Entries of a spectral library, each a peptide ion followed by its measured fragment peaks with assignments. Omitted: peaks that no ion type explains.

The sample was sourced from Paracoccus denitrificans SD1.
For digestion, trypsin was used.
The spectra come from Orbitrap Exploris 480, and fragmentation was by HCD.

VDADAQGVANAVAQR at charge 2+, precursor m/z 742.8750
143.118 / 113 [internal VA-CO]
159.077 / 36 [internal DA-CO]
171.112 / 48 [internal VA]
175.119 / 158 [y1]
186.087 / 61 [internal QG]
187.071 / 101 [internal DA]
187.107 / 66 [a2]
200.103 / 98 [internal AQ]
215.102 / 326 [b2]
257.124 / 71 [internal AQG]
258.106 / 52 [internal ADA]
285.157 / 33 [internal QGV]
286.138 / 112 [b3]
299.170 / 48 [internal VAQ]
302.098 / 167 [internal DAD]
303.179 / 48 [y2]
315.130 / 49 [internal DAQ]
356.194 / 40 [internal AQGV]
357.188 / 33 [y3-NH3]
373.135 / 207 [internal DADA]
374.214 / 263 [y3]
383.158 / 60 [b4-H2O]
386.169 / 44 [internal ADAQ]
401.166 / 198 [b4]
454.198 / 39 [b5-H2O]
472.202 / 86 [b5]
473.283 / 123 [y4]
544.318 / 91 [y5]
600.262 / 56 [b6]
657.282 / 81 [b7]
658.365 / 232 [y6]
712.378 / 37 [y7-NH3]
729.399 / 735 [y7]
733.874 / 35 [p-H2O²⁺]
756.356 / 35 [b8]
828.468 / 223 [y8]
885.489 / 1000 [y9]
996.518 / 91 [y10-NH3]
1013.548 / 453 [y10]
1084.583 / 211 [y11]
1199.612 / 104 [y12]
1270.656 / 32 [y13]
Certainty: 99%

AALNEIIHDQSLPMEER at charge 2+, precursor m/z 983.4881
175.119 / 160 [y1]
228.134 / 95 [internal LN]
244.093 / 100 [internal NE]
256.165 / 80 [b3]
304.161 / 230 [y2]
357.177 / 197 [internal LNE]
370.208 / 89 [b4]
428.214 / 66 [internal ALNE]
433.204 / 43 [y3]
470.259 / 52 [internal LNEI]
471.258 / 57 [a5]
482.224 / 160 [b5-NH3]
499.250 / 434 [b5]
584.339 / 104 [a6]
595.308 / 158 [b6-NH3]
612.335 / 259 [b6]
621.282 / 179 [y10²⁺]
644.272 / 65 [y5-NH3]
661.297 / 685 [y5]
677.823 / 92 [y11²⁺]
708.394 / 61 [b7-NH3]
725.421 / 79 [b7]
734.362 / 68 [y12²⁺]
734.869 / 77 [y12²⁺ isotope]
774.380 / 102 [y6]
789.881 / 35 [y13-H2O²⁺]
798.891 / 47 [y13²⁺]
799.392 / 57 [y13²⁺ isotope]
834.483 / 44 [a8]
855.910 / 139 [y14²⁺]
861.413 / 192 [y7]
862.482 / 153 [b8]
912.455 / 112 [y15²⁺]
972.448 / 64 [y8-NH3]
974.482 / 100 [p-H2O²⁺]
974.982 / 209 [p-NH3²⁺]
977.505 / 142 [b9]
989.470 / 325 [y8]
1104.498 / 474 [y9]
1174.581 / 34 [b11-H2O]
1192.598 / 85 [b11]
1241.558 / 1000 [y10]
1287.670 / 129 [b12-H2O]
1305.682 / 122 [b12]
1354.643 / 610 [y11]
1467.727 / 166 [y12]
1596.754 / 53 [y13]
1710.814 / 58 [y14]
Certainty: 99%

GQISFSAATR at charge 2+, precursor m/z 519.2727
84.045 / 40 [Q-NH3 immonium]
86.097 / 336 [L/I immonium]
101.071 / 48 [Q immonium]
120.081 / 49 [F immonium]
158.092 / 64 [a2]
169.061 / 290 [b2-NH3]
173.128 / 20 [internal IS-CO]
175.119 / 111 [y1]
186.087 / 1000 [b2]
201.123 / 71 [internal IS]
207.113 / 32 [internal SF-CO]
235.108 / 19 [internal SF]
259.140 / 25 [y2-NH3]
276.168 / 27 [y2]
299.172 / 67 [b3]
347.204 / 39 [y3]
418.241 / 64 [y4]
505.272 / 182 [y5]
652.341 / 238 [y6]
721.359 / 30 [y7-H2O]
739.373 / 692 [y7]
852.456 / 386 [y8]
Certainty: 99%

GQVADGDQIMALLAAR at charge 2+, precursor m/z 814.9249
143.118 / 31 [internal VA-CO]
158.093 / 28 [a2]
169.061 / 216 [b2-NH3]
171.113 / 40 [internal VA]
175.119 / 95 [y1]
186.087 / 1000 [b2]
244.093 / 18 [internal DQ]
246.156 / 81 [y2]
257.162 / 22 [a3]
268.128 / 16 [b3-NH3]
285.155 / 373 [b3]
301.114 / 20 [internal GDQ]
317.193 / 175 [y3]
328.198 / 20 [a4]
339.165 / 34 [b4-NH3]
356.192 / 61 [b4]
359.120 / 22 [internal ADGD]
416.142 / 22 [internal DGDQ]
430.277 / 161 [y4]
453.210 / 20 [b5-H2O]
471.220 / 26 [b5]
543.362 / 130 [y5]
614.397 / 186 [y6]
625.255 / 11 [b7-H2O]
745.438 / 422 [y7]
806.409 / 11 [p-NH3²⁺]
858.523 / 222 [y8]
969.562 / 38 [y9-NH3]
986.581 / 213 [y9]
1101.611 / 106 [y10]
1158.630 / 400 [y11]
1255.656 / 17 [y12-H2O]
1273.658 / 516 [y12]
1326.692 / 20 [y13-H2O]
1344.694 / 583 [y13]
1443.764 / 181 [y14]
Certainty: 99%

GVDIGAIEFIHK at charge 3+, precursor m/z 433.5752
102.055 / 26 [E immonium]
110.072 / 78 [H immonium]
120.081 / 65 [F immonium]
129.102 / 1000 [a2]
130.086 / 38 [y1-NH3]
143.118 / 27 [internal IG-CO]
147.113 / 59 [y1]
157.097 / 201 [b2]
171.113 / 24 [internal IG]
201.123 / 641 [internal DI-CO]
215.139 / 20 [internal IE-CO]
229.118 / 104 [internal DI]
242.150 / 33 [internal IGA]
243.134 / 22 [internal IE]
251.151 / 20 [internal IH]
266.161 / 64 [y2-H2O]
272.124 / 46 [b3]
284.171 / 147 [y2]
286.139 / 109 [internal DIG]
357.177 / 57 [internal DIGA]
371.190 / 18 [internal GAIE]
390.202 / 16 [internal IEF]
393.729 / 25 [y6²⁺]
397.255 / 42 [y3]
429.248 / 21 [y7²⁺]
457.759 / 55 [y8²⁺]
527.261 / 17 [internal EFIH]
544.325 / 62 [y4]
655.352 / 20 [y5-H2O]
673.367 / 109 [y5]
786.449 / 77 [y6]
857.486 / 32 [y7]
914.508 / 239 [y8]
Certainty: 99%